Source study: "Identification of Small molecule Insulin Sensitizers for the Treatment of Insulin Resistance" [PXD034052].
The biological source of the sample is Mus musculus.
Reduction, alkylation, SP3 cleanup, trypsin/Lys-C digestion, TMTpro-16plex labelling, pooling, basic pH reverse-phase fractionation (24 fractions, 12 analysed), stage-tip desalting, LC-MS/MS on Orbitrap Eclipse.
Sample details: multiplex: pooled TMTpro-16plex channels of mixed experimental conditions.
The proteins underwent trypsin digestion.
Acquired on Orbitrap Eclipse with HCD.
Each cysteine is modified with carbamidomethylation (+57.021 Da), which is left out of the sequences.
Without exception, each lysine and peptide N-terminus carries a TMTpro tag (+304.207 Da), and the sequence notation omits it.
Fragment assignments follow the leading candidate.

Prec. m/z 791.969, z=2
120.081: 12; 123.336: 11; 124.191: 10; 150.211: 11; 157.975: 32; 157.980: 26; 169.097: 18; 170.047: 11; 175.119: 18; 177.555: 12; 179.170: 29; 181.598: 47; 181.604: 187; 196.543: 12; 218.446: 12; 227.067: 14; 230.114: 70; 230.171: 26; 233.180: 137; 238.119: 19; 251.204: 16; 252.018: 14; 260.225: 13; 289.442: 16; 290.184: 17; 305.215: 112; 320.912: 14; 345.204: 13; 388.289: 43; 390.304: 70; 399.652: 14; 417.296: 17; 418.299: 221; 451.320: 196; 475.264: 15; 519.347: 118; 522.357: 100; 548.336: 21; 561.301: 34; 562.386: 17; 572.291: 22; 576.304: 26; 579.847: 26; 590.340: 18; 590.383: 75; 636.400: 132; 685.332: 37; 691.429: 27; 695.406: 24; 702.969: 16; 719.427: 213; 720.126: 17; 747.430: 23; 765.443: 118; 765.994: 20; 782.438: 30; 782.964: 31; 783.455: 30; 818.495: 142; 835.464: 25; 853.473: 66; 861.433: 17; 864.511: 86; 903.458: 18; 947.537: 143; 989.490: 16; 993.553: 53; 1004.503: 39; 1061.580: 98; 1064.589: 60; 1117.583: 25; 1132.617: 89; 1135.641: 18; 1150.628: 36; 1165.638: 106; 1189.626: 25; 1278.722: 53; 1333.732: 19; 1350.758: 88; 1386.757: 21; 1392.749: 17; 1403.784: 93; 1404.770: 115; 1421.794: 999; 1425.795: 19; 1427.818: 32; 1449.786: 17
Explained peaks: 451.320 -> y_1; 522.357 -> y_2; 636.400 -> y_3; 765.443 -> y_4; 864.511 -> y_5; 993.553 -> y_6; 1064.589 -> y_7; 1165.638 -> y_8; 418.299 -> b_1; 519.347 -> b_2; 590.383 -> b_3; 719.427 -> b_4; 818.495 -> b_5; 947.537 -> b_6; 1061.580 -> b_7; 1132.617 -> b_8; 747.430 -> y_4-H2O; 390.304 -> a_1; 562.386 -> a_3; 691.429 -> a_4; 782.964 -> precursor-H2O²⁺; 783.455 -> precursor-NH3²⁺; 305.215 -> tag ion
Leading candidate: LTAEVENAK
Probability correct: 99%
Order not fixed by the main ion series: none